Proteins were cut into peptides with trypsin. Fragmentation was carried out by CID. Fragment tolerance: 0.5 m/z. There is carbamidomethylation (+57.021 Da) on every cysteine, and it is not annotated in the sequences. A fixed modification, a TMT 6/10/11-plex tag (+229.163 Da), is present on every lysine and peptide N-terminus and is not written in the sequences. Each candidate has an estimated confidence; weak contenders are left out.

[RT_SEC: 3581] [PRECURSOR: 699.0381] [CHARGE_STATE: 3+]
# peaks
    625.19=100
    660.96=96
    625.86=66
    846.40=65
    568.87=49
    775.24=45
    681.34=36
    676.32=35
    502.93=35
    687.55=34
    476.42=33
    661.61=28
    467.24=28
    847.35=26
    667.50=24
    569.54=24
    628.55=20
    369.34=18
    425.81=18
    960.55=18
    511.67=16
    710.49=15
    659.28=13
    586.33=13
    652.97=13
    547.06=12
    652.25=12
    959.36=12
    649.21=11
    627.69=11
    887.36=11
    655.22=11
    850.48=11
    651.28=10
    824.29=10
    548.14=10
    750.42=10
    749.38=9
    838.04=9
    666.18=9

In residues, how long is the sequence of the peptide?
A total of 17 residues.

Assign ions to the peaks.
y4 at 547.06, y5 +E at 676.32, y7 +AV at 846.40, y8 +L at 959.36, b5 2+ at 369.34, b6 +L at 850.48, b6 2+ at 425.81, b7 2+ +T at 476.42, b8 2+ +A at 511.67, b9 2+ +N at 568.87, b10 2+ +L at 625.19, b11 2+ +A at 660.96, b12 2+ +V at 710.49, y5-NH3 at 659.28, b8-H2O 2+ at 502.93, y6 or b13 2+ at 775.24, y7 iso1 at 847.35

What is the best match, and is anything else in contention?
DALHALTANLAVEDQER
Match confidence: 99%
Could also be: -

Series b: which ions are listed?
b5, b6, b7, b8, b9, b10, b11 and b12.

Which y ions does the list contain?
y4, y5, y7 and y8.

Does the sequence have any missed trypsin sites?
It has none.